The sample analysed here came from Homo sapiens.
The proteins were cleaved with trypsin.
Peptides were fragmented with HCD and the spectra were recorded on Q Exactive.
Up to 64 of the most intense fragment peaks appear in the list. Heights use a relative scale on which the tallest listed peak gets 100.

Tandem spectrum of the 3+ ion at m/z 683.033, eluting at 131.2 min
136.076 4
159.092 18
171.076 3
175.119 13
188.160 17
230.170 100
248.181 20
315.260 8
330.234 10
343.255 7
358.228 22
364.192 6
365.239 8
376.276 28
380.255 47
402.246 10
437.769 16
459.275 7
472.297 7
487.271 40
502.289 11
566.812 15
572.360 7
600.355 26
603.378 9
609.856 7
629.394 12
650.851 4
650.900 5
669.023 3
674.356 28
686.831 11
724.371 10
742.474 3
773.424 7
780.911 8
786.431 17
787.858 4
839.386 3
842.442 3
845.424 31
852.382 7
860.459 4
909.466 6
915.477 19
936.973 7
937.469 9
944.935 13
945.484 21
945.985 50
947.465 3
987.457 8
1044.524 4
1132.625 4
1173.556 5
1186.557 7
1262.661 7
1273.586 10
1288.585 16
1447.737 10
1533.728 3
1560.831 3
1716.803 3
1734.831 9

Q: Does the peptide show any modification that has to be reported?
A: Yes, namely a TMT 6/10/11-plex tag on the N-terminus and a TMT 6/10/11-plex tag on K12.

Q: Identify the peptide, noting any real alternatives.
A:
- (+229.16)-QEIWEEEDLNRK(+229.16) (0.99)

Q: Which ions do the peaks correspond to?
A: 376.276 = y1, 380.255 = y4(2+), 437.769 = y5(2+), 502.289 = y6(2+), 1132.625 = y7, 566.812 = y7(2+), 1447.737 = y9, 724.371 = y9(2+), 1560.831 = y10, 780.911 = y10(2+), 358.228 = b1, 487.271 = b2, 600.355 = b3, 786.431 = b4, 915.477 = b5, 1044.524 = b6, 1173.556 = b7, 1288.585 = b8, 629.394 = y3-NH3, 742.474 = y4-NH3, 330.234 = a1, 459.275 = a2, 572.360 = a3, 159.092 = imm. W, 230.170 = cleaved tag

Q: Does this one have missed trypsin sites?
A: n = 1; after R11.

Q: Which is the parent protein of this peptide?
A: Nestin (NES, P48681), residues 521 to 532.